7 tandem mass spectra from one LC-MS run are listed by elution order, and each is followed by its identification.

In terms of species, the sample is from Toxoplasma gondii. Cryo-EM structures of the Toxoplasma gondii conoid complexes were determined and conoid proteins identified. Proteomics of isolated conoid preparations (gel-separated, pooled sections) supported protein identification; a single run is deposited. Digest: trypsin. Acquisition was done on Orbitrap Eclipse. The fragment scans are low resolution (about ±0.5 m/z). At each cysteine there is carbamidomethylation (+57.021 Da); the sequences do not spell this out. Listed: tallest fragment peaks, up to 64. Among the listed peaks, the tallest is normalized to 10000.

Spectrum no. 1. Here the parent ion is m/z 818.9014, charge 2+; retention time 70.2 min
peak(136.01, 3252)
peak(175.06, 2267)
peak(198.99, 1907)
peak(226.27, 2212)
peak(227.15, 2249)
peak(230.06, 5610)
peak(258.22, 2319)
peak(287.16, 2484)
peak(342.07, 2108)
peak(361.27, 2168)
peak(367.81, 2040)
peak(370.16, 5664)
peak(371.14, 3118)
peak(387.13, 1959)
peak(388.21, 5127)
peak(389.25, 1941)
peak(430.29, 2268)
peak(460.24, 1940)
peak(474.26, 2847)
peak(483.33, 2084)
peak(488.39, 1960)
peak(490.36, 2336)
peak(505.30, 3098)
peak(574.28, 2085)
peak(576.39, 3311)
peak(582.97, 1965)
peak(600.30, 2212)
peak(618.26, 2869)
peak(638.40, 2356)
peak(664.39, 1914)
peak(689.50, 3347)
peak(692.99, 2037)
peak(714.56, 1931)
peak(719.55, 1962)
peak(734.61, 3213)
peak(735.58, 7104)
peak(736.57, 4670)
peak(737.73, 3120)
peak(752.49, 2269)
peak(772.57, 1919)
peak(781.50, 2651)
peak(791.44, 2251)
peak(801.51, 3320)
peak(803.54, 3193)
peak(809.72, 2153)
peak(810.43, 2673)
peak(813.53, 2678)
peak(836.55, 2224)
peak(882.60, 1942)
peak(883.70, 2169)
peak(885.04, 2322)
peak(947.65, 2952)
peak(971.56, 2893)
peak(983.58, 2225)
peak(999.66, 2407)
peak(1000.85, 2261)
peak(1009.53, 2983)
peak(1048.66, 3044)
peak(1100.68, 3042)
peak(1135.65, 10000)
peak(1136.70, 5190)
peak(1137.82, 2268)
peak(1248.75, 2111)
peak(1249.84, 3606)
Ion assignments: 505.30 -> y4, 576.39 -> y5 +A, 689.50 -> y6 +L, 947.65 -> y8 +EE, 1048.66 -> y9 +T, 1135.65 -> y10 +S, 1248.75 -> y11 +I, 230.06 -> b2 +ND, 287.16 -> b3 +G, 388.21 -> b4 +T, 488.39 -> y4-NH3, 370.16 -> b4-H2O, 483.33 -> b5-H2O, 809.72 -> p-H2O++, 1136.70 -> y10 13C
Candidate sequences:
* NDGTISTEELAQVMK with an M+1 precursor (prob. 99%)

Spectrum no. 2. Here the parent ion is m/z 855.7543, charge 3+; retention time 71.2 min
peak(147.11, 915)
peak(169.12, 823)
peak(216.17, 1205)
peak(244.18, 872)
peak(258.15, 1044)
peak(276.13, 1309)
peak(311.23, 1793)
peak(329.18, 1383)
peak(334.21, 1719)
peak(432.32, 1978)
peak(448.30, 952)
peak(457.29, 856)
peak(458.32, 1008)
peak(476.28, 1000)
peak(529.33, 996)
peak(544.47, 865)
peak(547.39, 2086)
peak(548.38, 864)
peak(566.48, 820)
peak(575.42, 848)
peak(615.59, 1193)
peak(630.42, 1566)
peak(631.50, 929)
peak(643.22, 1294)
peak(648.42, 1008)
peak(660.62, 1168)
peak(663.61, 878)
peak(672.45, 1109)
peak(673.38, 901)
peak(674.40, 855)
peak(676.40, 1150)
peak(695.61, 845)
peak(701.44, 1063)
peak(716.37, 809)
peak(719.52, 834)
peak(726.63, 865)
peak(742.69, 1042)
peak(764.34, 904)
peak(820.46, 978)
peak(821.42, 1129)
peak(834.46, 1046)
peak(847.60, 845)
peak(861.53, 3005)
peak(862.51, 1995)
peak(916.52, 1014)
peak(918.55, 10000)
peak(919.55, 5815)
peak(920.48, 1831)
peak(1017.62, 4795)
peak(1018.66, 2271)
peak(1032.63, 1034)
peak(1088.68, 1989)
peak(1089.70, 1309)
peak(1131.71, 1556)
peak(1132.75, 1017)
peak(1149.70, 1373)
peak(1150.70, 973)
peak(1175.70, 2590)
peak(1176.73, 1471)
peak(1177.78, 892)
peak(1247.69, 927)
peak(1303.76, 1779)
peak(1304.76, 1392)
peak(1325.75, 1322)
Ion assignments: 147.11 -> y1 +K, 432.32 -> y4 +GVE, 676.40 -> y6 +EN[Deamidated], 861.53 -> y8 +GQ, 918.55 -> y9 +G, 1017.62 -> y10 +V, 1088.68 -> y11 +A, 1175.70 -> y12 +S, 1303.76 -> y14 +GA, 216.17 -> b3 +GAS, 476.28 -> b5 +LF, 648.42 -> b7 +AT, 719.52 -> b8 +A, 1149.70 -> b13, 660.62 -> b15++ +LG, 458.32 -> b5-H2O, 630.42 -> b7-H2O, 701.44 -> b8-H2O, 1131.71 -> b13-H2O, 529.33 -> b6-H2O or y5-H2O, 547.39 -> y5 or b6, 862.51 -> y8 13C, 919.55 -> y9 13C, 1018.66 -> y10 13C, 1089.70 -> y11 13C, 1132.75 -> b13-H2O 13C, 1150.70 -> b13 13C, 1176.73 -> y12 13C, 1304.76 -> y14 13C
Candidate sequences:
* GASLFATASQSGALGASAVGGQEN[Deamidated]GVEK (prob. 95%)

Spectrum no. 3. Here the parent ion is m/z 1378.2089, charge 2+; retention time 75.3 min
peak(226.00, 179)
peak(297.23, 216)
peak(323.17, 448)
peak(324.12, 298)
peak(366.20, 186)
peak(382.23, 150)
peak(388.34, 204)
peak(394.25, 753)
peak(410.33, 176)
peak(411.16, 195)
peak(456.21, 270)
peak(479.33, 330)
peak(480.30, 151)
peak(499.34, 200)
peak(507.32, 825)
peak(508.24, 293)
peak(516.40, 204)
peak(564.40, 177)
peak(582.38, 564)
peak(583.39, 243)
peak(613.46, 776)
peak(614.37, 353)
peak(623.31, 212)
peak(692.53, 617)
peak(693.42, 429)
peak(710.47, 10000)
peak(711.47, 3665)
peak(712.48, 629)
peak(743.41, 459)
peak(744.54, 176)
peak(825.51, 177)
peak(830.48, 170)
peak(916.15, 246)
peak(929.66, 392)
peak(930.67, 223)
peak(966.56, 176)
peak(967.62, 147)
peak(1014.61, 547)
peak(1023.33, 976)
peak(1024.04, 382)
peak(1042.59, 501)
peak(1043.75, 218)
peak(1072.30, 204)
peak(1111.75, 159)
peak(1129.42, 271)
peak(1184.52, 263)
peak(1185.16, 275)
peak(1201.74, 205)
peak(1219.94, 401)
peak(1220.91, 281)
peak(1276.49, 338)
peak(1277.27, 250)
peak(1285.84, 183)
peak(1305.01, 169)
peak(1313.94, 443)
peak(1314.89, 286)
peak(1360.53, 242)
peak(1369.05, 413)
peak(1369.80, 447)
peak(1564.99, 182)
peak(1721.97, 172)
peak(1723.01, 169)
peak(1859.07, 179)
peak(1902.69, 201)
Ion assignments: 388.34 -> y4, 516.40 -> y5 +Q, 613.46 -> y6 +P, 710.47 -> y7 +P, 825.51 -> y8 +D, 456.21 -> b4, 614.37 -> b6 +SA, 743.41 -> b7 +E, 830.48 -> b8 +S, 929.66 -> b9 +V, 1042.59 -> b10 +I, 1313.94 -> b13 +SAL, 1721.97 -> b17, 1859.07 -> b18 +H, 1023.33 -> b20++ +AD, 499.34 -> y5-NH3, 692.53 -> y7-H2O, 1014.61 -> a10, 711.47 -> y7 13C, 744.54 -> b7 13C, 930.67 -> b9 13C, 1043.75 -> b10 13C, 1314.89 -> b13 13C, 1723.01 -> b17 13C
Candidate sequences:
* GRLESAESVISALSYTGHADPPQALGK with an M+1 precursor (prob. 99%)

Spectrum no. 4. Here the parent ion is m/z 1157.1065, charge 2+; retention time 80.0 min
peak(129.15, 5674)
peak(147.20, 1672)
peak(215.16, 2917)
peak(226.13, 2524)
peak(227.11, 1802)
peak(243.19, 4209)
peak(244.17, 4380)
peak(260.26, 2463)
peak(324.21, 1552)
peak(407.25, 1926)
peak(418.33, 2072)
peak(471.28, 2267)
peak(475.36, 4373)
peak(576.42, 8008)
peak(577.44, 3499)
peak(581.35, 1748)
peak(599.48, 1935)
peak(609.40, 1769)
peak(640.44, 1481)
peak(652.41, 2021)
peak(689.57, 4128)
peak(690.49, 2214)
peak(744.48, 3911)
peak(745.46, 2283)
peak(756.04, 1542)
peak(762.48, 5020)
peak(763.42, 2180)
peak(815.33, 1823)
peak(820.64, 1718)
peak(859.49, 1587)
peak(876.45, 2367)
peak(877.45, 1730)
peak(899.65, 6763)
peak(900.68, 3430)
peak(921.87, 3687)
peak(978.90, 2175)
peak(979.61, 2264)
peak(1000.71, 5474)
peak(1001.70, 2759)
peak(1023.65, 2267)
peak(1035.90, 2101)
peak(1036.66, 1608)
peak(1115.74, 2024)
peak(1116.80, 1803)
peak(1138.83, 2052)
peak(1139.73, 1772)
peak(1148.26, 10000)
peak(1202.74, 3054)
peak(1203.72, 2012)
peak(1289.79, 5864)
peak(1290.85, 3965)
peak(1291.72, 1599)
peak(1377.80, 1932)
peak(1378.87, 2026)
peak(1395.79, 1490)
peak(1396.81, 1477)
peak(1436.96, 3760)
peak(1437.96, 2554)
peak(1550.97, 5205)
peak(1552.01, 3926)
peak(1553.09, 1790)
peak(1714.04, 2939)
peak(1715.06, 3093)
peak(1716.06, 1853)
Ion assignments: 147.20 -> y1 +K, 260.26 -> y2 +L, 418.33 -> y4 +SA, 475.36 -> y5 +G, 576.42 -> y6 +T, 689.57 -> y7 +I, 899.65 -> y9 +PI, 1000.71 -> y10 +T, 1115.74 -> y11 +D, 1202.74 -> y12 +S, 1289.79 -> y13 +S, 1436.96 -> y14 +F, 1550.97 -> y15 +N, 1714.04 -> y16 +Y, 921.87 -> y17++ +K, 1035.90 -> y19++ +LD, 243.19 -> b2 +EL, 471.28 -> b4 +LD, 599.48 -> b5 +K, 762.48 -> b6 +Y, 876.45 -> b7 +N, 1023.65 -> b8 +F, 756.04 -> b13++, 129.15 -> y1-H2O, 581.35 -> b5-H2O, 744.48 -> b6-H2O, 859.49 -> b7-NH3, 1395.79 -> b12-H2O, 215.16 -> a2, 577.44 -> y6 13C, 690.49 -> y7 13C, 763.42 -> b6 13C, 900.68 -> y9 13C, 1001.70 -> y10 13C, 1116.80 -> y11 13C, 1203.72 -> y12 13C, 1290.85 -> y13 13C, 1396.81 -> b12-H2O 13C, 1437.96 -> y14 13C, 1552.01 -> y15 13C, 1715.06 -> y16 13C
Candidate sequences:
* ELLDKYNFSSDTPIITGSALK with an M+1 precursor (prob. 99%)

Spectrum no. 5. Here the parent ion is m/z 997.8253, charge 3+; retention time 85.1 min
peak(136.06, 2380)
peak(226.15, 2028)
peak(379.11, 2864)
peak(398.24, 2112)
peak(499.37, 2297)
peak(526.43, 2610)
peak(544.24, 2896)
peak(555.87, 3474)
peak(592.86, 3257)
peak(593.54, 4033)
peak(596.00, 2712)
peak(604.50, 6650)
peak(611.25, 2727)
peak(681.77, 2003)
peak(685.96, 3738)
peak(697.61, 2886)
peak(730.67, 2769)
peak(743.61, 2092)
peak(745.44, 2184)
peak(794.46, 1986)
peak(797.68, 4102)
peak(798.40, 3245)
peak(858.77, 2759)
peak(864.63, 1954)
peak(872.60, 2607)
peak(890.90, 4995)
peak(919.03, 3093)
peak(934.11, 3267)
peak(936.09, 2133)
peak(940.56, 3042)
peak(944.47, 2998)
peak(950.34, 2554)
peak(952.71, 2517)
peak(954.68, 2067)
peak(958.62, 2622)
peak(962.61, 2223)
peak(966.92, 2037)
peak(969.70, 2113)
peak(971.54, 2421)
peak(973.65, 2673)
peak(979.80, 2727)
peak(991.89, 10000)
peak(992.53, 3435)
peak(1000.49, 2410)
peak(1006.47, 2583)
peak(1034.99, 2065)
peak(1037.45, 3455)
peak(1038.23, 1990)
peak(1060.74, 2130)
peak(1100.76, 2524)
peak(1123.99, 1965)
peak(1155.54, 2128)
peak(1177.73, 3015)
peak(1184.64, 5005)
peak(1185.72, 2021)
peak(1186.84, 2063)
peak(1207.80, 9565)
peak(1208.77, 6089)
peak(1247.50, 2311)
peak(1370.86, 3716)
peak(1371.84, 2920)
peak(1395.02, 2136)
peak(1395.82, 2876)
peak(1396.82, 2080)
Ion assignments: 745.44 -> y7, 858.77 -> y8 +L, 973.65 -> y9 +D, 1207.80 -> y11 +PH, 604.50 -> y11++, 1370.86 -> y12 +Y, 685.96 -> y12++, 890.90 -> y17++, 934.11 -> y18++ +S, 969.70 -> y19++ +A, 226.15 -> b2 +QP, 1123.99 -> b21++, 544.24 -> b5-NH3, 1000.49 -> b19-H2O++, 555.87 -> y10++ or y16-H2O+++, 991.89 -> p-H2O+++, 136.06 -> imm Y, 1208.77 -> y11 13C, 1371.84 -> y12 13C
Candidate sequences:
* QPSTFSM[Oxidation]EEASPAAAVYPHDLVSLASLR with an M+1 precursor (prob. 90%)

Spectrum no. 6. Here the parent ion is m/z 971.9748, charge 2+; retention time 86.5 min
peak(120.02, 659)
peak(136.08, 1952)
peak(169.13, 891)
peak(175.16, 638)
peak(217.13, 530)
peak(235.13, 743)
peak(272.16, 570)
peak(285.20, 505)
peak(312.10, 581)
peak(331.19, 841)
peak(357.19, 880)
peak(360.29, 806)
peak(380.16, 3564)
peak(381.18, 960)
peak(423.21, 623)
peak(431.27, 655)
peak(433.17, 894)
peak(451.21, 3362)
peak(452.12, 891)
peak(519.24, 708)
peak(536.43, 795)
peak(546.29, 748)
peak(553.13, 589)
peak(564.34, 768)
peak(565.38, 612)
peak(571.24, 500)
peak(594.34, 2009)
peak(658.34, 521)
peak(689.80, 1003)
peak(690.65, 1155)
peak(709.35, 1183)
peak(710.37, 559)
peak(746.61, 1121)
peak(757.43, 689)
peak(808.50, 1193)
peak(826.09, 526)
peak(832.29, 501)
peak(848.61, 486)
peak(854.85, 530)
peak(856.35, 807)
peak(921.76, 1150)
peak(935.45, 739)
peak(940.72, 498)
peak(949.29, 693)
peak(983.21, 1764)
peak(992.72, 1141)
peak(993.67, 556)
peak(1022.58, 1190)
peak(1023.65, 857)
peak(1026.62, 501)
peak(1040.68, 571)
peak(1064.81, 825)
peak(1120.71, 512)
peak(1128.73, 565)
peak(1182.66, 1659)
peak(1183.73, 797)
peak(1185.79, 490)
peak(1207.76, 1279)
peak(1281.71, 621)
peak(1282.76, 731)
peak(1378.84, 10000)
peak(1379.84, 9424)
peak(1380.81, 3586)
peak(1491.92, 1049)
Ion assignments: 175.16 -> y1 +R, 360.29 -> y3 +GQ, 431.27 -> y4 +A, 594.34 -> y5 +Y, 709.35 -> y6 +D, 808.50 -> y7 +V, 1022.58 -> y9 +TL, 1182.66 -> y10 +C, 1281.71 -> y11 +V, 1378.84 -> y12 +P, 689.80 -> y12++, 1491.92 -> y13 +L, 746.61 -> y13++, 217.13 -> b2 +TD, 380.16 -> b3 +Y, 451.21 -> b4 +A, 564.34 -> b5 +L, 285.20 -> y2-H2O, 433.17 -> b4-H2O, 546.29 -> b5-H2O, 423.21 -> a4, 536.43 -> a5, 136.08 -> imm Y, 381.18 -> b3 13C, 452.12 -> b4 13C, 710.37 -> y6 13C, 1023.65 -> y9 13C, 1183.73 -> y10 13C, 1379.84 -> y12 13C
Candidate sequences:
* TDYALPVCTLVDYAGQR with an M+1 precursor (prob. 99%)

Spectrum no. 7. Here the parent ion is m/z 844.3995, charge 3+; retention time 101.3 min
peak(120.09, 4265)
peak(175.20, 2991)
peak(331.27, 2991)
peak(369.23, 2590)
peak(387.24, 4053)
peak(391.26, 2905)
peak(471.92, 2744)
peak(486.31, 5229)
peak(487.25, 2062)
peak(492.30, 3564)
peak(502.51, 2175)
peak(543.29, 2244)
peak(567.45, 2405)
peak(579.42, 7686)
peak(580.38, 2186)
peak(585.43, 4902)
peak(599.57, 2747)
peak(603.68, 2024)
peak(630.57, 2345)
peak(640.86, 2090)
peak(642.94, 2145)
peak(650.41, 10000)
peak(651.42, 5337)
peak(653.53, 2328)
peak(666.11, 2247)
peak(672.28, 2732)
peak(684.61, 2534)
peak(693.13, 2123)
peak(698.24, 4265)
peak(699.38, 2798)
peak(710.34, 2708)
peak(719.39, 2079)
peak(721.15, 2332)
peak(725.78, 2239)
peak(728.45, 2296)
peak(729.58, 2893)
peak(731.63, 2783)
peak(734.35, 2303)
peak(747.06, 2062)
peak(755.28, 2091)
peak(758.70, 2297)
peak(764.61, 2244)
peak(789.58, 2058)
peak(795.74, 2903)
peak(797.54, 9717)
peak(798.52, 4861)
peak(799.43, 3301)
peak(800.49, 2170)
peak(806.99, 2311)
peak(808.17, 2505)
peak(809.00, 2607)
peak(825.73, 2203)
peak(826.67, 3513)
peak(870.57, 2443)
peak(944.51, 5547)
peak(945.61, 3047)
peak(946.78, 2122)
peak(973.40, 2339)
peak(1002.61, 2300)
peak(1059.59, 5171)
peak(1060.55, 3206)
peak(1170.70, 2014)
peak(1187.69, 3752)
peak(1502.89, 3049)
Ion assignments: 175.20 -> y1 +R, 391.26 -> y3 +SE, 492.30 -> y4 +T, 579.42 -> y5 +S, 650.41 -> y6 +A, 797.54 -> y7 +F, 944.51 -> y8 +F, 1059.59 -> y9 +D, 1187.69 -> y10 +Q, 1502.89 -> y13 +GEE, 973.40 -> y17++, 486.31 -> b5, 585.43 -> b6 +V, 543.29 -> b11++, 672.28 -> b13++ +EE, 567.45 -> b6-H2O, 120.09 -> imm F, 487.25 -> b5 13C, 580.38 -> y5 13C, 651.42 -> y6 13C, 798.52 -> y7 13C, 945.61 -> y8 13C, 1060.55 -> y9 13C
Candidate sequences:
* VDSLAVLGCLGEEQDFFASTSER with an M+1 precursor (prob. 99%)